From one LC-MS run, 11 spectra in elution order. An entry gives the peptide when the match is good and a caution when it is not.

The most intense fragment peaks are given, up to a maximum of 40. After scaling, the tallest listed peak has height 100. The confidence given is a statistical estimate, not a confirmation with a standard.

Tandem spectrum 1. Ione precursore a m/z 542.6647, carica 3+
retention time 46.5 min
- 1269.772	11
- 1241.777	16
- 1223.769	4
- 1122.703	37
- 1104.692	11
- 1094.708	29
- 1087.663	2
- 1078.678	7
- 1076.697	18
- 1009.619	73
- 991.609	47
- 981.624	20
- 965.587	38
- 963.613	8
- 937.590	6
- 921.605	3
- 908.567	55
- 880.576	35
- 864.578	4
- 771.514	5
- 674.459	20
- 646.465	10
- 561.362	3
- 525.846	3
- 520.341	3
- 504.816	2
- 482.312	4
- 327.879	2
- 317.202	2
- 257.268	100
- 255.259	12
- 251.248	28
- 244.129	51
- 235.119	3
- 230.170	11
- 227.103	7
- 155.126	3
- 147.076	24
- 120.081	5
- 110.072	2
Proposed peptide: [TMT6plex]-SK[TMT6plex]PHTIFLPQ
P(correct): 50%
Also possible: [TMT6plex]-SK[TMT6plex]PHTLFLPQ 50%
Explained peaks (top candidate): Imm-H at 110.072 | Imm-F at 120.081 | y1 at 147.076 | y2-NH3 at 227.103 | cleaved tag at 230.170 | int. PH at 235.119 | y2 at 244.129 | b1 at 317.202 | a2 at 646.465 | b2 at 674.459 | b3 at 771.514 | a4 at 880.576 | b4 at 908.567 | a5 at 981.624 | b5-H2O at 991.609 | b5 at 1009.619 | a6 at 1094.708 | b6-H2O at 1104.692 | b6 at 1122.703 | a7 at 1241.777 | b7 at 1269.772

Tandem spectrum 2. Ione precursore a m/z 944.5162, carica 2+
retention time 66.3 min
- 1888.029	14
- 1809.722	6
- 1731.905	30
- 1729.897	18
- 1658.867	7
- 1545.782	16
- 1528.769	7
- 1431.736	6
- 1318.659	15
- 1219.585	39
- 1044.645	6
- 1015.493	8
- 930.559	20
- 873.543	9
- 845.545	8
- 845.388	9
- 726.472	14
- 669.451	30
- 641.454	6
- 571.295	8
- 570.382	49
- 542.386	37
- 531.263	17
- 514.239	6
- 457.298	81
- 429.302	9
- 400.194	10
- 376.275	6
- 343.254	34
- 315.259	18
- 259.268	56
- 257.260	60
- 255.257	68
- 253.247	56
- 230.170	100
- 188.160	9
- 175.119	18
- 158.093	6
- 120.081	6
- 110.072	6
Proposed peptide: [TMT6plex]-LNLVGFGINAENNQR
P(correct): 99%
Also possible: nothing close
Molecular formula: C79[13C]4H135N24[15N]O25 | Precursor mass error: +0.7 ppm | Intensity explained: 63% | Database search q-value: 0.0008 | Residues whose order the peaks leave open: N9-E11, N12-Q14
Explained peaks: Imm-F at 120.081 | y1-NH3 at 158.093 | y1 at 175.119 | cleaved tag at 230.170 | a1 at 315.259 | b1 at 343.254 | y3-NH3 at 400.194 | a2 at 429.302 | b2 at 457.298 | y4-NH3 at 514.239 | y4 at 531.263 | a3 at 542.386 | b3 at 570.382 | a4 at 641.454 | b4 at 669.451 | b5 at 726.472 | y7 at 845.388 | a6 at 845.545 | b6 at 873.543 | b7 at 930.559 | y9 at 1015.493 | y11 at 1219.585 | y12 at 1318.659 | y13 at 1431.736 | y14 at 1545.782 | precursor at 1888.029

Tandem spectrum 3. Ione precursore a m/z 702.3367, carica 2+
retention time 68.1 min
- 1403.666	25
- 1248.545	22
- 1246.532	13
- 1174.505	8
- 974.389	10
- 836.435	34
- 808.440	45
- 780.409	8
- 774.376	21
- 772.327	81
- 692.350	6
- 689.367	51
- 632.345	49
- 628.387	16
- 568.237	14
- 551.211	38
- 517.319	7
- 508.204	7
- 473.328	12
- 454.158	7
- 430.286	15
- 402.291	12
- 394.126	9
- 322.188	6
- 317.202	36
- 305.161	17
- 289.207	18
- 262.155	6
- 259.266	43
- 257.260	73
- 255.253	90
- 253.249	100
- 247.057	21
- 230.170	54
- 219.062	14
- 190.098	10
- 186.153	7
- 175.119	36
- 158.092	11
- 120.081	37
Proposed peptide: [+229.1629]-SISN[+0.9840]GFPC[+45.9877]FR
P(correct): 90%
Also possible: nothing close
Explained peaks: Imm-F at 120.081 | y1-NH3 at 158.092 | y1 at 175.119 | int. PC[+45.9877]-CO at 219.062 | cleaved tag at 230.170 | int. PC[+45.9877] at 247.057 | a1 at 289.207 | y2-NH3 at 305.161 | b1 at 317.202 | y2 at 322.188 | int. FPC[+45.9877] at 394.126 | a2 at 402.291 | b2 at 430.286 | y3-NH3 at 454.158 | b3 at 517.319 | y4-NH3 at 551.211 | y4 at 568.237 | b4 at 632.345 | b5 at 689.367 | y6 at 772.327 | a6 at 808.440 | b6 at 836.435 | y8 at 974.389 | precursor at 1403.666

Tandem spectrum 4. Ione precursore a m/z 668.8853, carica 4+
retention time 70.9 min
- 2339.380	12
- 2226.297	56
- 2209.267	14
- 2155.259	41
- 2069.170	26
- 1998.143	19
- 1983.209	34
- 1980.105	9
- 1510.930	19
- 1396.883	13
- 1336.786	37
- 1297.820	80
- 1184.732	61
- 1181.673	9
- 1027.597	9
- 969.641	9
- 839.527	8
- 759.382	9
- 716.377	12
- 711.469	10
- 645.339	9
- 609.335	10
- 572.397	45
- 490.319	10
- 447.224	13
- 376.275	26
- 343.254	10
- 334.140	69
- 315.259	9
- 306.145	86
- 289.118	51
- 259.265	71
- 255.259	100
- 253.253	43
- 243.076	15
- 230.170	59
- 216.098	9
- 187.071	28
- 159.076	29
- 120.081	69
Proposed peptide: [TMT6plex]-NFLAGDK[Lactyl]DNVISQIQRPVK[TMT6plex]
P(correct): 55%
Also possible: something unlisted 45%
Explained peaks: Imm-F at 120.081 | cleaved tag at 230.170 | y1 at 376.275 | y3 at 572.397 | y4-NH3 at 711.469 | y5-NH3 at 839.527 | y6 at 969.641 | y8 at 1184.732 | y9 at 1297.820 | y10 at 1396.883 | y11 at 1510.930 | y15-H2O at 1980.105 | y16 at 2069.170

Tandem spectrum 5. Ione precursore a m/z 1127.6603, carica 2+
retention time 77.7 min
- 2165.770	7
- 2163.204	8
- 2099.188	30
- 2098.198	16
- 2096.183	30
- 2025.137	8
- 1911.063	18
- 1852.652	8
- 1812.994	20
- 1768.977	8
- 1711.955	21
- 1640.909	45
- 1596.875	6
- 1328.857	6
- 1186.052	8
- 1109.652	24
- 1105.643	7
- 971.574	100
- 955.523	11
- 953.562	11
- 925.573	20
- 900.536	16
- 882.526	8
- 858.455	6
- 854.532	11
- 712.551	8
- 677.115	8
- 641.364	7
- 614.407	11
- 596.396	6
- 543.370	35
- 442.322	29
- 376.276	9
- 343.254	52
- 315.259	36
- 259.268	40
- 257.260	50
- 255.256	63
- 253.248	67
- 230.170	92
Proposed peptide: [TMT6plex]-IVTAPSSVVVLTPESFK[TMT6plex] plus a sodium ion in place of a proton (+21.982 Da), site not determined
P(correct): 40%
Also possible: something unlisted 60%
Explained peaks: cleaved tag at 230.170 | a1 at 315.259 | b1 at 343.254 | y1 at 376.276 | b2 at 442.322 | b3 at 543.370 | b4-H2O at 596.396 | b4 at 614.407 | y5 at 858.455 | y13 at 1640.909 | y14 at 1711.955 | y15 at 1812.994

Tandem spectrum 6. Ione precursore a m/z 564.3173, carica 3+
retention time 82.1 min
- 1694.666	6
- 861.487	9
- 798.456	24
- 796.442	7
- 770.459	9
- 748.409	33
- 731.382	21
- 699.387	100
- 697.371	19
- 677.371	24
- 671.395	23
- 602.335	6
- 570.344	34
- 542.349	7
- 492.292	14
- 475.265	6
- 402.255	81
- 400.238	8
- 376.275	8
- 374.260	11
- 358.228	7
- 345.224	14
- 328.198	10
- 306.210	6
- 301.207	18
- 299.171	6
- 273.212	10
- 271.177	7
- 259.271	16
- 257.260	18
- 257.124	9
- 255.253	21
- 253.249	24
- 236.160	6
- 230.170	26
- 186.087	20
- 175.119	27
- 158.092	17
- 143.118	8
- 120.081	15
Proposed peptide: [TMT6plex]-ATP[Oxidation]SEVLANAFGLR
P(correct): 70%
Also possible: something unlisted 30%
Explained peaks: Imm-F at 120.081 | y1-NH3 at 158.092 | y1 at 175.119 | int. AN at 186.087 | cleaved tag at 230.170 | int. ANA at 257.124 | y2-NH3 at 271.177 | a1 at 273.212 | int. LAN at 299.171 | b1 at 301.207 | y3-NH3 at 328.198 | y3 at 345.224 | a2 at 374.260 | b2 at 402.255 | y4-NH3 at 475.265 | y4 at 492.292 | b4 at 602.335 | y6 at 677.371 | b5 at 731.382 | y7 at 748.409 | y8 at 861.487

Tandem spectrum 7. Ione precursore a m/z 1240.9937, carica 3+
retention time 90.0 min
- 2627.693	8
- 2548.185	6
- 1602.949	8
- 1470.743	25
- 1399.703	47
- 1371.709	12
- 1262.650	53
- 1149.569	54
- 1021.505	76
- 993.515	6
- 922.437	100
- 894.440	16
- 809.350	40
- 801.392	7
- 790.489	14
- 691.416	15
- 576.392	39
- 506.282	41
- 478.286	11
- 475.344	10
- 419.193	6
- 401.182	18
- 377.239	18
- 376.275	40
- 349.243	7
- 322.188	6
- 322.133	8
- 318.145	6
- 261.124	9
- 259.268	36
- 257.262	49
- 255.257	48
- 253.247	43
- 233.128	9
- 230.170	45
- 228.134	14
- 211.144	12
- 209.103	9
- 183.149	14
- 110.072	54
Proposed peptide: [+229.1629]-FEPC[+45.9877]GLVQLHAMPYGTVPIVSSTGGLVDTVK[+229.1629] selected as M+1
P(correct): 90%
Also possible: nothing close
Explained peaks: Imm-H at 110.072 | int. PI-CO at 183.149 | int. HA at 209.103 | int. PI at 211.144 | int. VQ at 228.134 | cleaved tag at 230.170 | int. PY-CO at 233.128 | int. PY at 261.124 | int. PYG at 318.145 | int. LHA at 322.188 | a1 at 349.243 | y1 at 376.275 | b1 at 377.239 | int. PYGT at 419.193 | y2 at 475.344 | a2 at 478.286 | b2 at 506.282 | y3 at 576.392 | y4 at 691.416 | y5 at 790.489 | b12²⁺ at 801.392 | b5 at 809.350 | a6 at 894.440 | b6 at 922.437 | a7 at 993.515 | b7 at 1021.505 | b8 at 1149.569 | b9 at 1262.650 | a10 at 1371.709 | b10 at 1399.703 | b11 at 1470.743

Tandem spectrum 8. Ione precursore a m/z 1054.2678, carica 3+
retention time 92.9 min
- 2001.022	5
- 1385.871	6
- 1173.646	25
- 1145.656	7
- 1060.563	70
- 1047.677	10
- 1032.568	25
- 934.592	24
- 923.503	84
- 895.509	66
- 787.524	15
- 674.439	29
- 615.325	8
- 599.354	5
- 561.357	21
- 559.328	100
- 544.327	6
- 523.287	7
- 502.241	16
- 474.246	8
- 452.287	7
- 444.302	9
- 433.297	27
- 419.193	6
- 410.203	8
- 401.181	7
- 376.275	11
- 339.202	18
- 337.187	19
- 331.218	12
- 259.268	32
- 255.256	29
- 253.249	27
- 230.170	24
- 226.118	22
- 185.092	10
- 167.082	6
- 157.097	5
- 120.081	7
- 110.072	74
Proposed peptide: [TMT6plex]-TIDPN[Ammonia-loss]GLHLPSFSPSPQLIFIIQGK[TMT6plex]
P(correct): 70%
Also possible: something unlisted 30%
Explained peaks: Imm-H at 110.072 | Imm-F at 120.081 | int. PS-CO at 157.097 | int. PS-H2O at 167.082 | int. PS at 185.092 | int. PQ at 226.118 | cleaved tag at 230.170 | b1 at 331.218 | int. PQL at 339.202 | y1 at 376.275 | int. PSPQ at 410.203 | int. PSFS at 419.193 | y2 at 433.297 | b2 at 444.302 | int. PQLI at 452.287 | int. PN[Ammonia-loss]GLH at 502.241 | int. PSPQL at 523.287 | y3-NH3 at 544.327 | b3 at 559.328 | y3 at 561.357 | int. PQLIF at 599.354 | int. PN[Ammonia-loss]GLHL at 615.325 | y4 at 674.439 | y5 at 787.524 | a7 at 895.509 | b7 at 923.503 | y6 at 934.592 | a8 at 1032.568 | y7 at 1047.677 | b8 at 1060.563 | a9 at 1145.656 | b9 at 1173.646 | y10 at 1385.871 | b17 at 2001.022

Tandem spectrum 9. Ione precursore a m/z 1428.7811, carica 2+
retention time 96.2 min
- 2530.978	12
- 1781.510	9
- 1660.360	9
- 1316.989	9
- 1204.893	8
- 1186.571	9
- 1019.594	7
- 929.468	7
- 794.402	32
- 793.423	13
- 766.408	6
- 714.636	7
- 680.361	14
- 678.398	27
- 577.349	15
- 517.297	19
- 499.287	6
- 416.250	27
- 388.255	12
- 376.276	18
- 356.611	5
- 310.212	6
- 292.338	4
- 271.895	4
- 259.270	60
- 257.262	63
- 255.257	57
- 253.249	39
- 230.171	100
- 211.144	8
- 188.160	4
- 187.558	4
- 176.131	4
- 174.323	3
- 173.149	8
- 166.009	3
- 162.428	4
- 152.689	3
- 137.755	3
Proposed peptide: [TMT6plex]-WTYNYGNTPLVIVSLLDTSNK[TMT6plex]
P(correct): 90%
Also possible: nothing close
Molecular formula: C126[13C]8H208N28[15N]2O38 | Precursor mass error: +0.1 ppm | Intensity explained: 47% | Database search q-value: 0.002 | Residues whose order the peaks leave open: Y5-S14, S19-N20
Explained peaks: cleaved tag at 230.171 | int. PLV at 310.212 | y1 at 376.276 | a1 at 388.255 | b1 at 416.250 | b2-H2O at 499.287 | b2 at 517.297 | y3 at 577.349 | y4 at 678.398 | b3 at 680.361 | a4 at 766.408 | y5 at 793.423 | b4 at 794.402 | y7 at 1019.594

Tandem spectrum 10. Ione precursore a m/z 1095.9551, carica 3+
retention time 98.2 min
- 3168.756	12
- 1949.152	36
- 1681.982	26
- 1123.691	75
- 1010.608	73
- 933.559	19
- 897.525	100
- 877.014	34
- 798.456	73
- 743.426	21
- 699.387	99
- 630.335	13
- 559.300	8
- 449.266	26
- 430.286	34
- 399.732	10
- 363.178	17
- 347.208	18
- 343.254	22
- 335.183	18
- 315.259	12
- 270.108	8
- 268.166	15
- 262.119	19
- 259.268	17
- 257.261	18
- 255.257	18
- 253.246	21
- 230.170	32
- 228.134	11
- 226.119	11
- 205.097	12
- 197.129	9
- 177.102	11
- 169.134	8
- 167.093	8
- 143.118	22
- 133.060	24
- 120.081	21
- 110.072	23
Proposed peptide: [TMT6plex]-LSPGDVVIIPAGHPVAITASSNLNLLGFGIN
P(correct): 90%
Also possible: nothing close
Molecular formula: C147[13C]4H246N37[15N]O43 | Precursor mass error: +3.0 ppm | Intensity explained: 79% | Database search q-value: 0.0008 | Residues whose order the peaks leave open: P3-D5, P10-V15, T18-I30
Explained peaks: Imm-H at 110.072 | Imm-F at 120.081 | y1 at 133.060 | int. PV-CO at 169.134 | int. GF-CO at 177.102 | int. PV at 197.129 | int. GF at 205.097 | int. PAG at 226.119 | y2-H2O at 228.134 | cleaved tag at 230.170 | int. GFG at 262.119 | int. PVA at 268.166 | int. PGD at 270.108 | a1 at 315.259 | b1 at 343.254 | int. PAGH at 363.178 | b2 at 430.286 | int. PAGHPV at 559.300 | b5 at 699.387 | b6 at 798.456 | b16²⁺ at 877.014 | b7 at 897.525 | b17²⁺ at 933.559 | b8 at 1010.608 | b9 at 1123.691 | b15 at 1681.982 | b18-H2O at 1949.152

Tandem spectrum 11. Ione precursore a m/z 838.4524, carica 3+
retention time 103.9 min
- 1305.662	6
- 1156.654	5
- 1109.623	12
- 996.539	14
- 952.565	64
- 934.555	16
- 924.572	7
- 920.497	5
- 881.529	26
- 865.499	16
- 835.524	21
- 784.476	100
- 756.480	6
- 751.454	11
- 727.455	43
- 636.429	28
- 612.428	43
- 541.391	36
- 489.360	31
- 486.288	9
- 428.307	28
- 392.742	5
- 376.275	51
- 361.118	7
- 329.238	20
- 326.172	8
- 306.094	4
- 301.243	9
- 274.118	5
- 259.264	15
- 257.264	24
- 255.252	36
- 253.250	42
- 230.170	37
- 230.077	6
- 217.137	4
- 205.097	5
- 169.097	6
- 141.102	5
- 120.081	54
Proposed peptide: [+229.1629]-VVIAN[+0.9840]GPAFGC[+45.9877]VLMNDFLK[+229.1629]
P(correct): 90%
Also possible: nothing close
Explained peaks: Imm-F at 120.081 | int. PA-CO at 141.102 | int. PA at 169.097 | int. FG at 205.097 | int. ND at 230.077 | cleaved tag at 230.170 | a1 at 301.243 | int. GC[+45.9877]V at 306.094 | b1 at 329.238 | int. MND at 361.118 | y1 at 376.275 | b2 at 428.307 | y2 at 489.360 | b3 at 541.391 | b4 at 612.428 | y3 at 636.429 | b5 at 727.455 | y4 at 751.454 | a6 at 756.480 | b6 at 784.476 | y5 at 865.499 | b7 at 881.529 | a8 at 924.572 | b8-H2O at 934.555 | b8 at 952.565 | y6 at 996.539 | y7 at 1109.623 | b10 at 1156.654 | b11 at 1305.662

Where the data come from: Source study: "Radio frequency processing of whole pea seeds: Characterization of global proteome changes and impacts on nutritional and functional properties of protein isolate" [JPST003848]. The sample is from Lathyrus oleraceus subsp. oleraceus. Recorded for this sample: material: seed protein isolate. Cleavage enzyme: trypsin. Acquired on Q Exactive.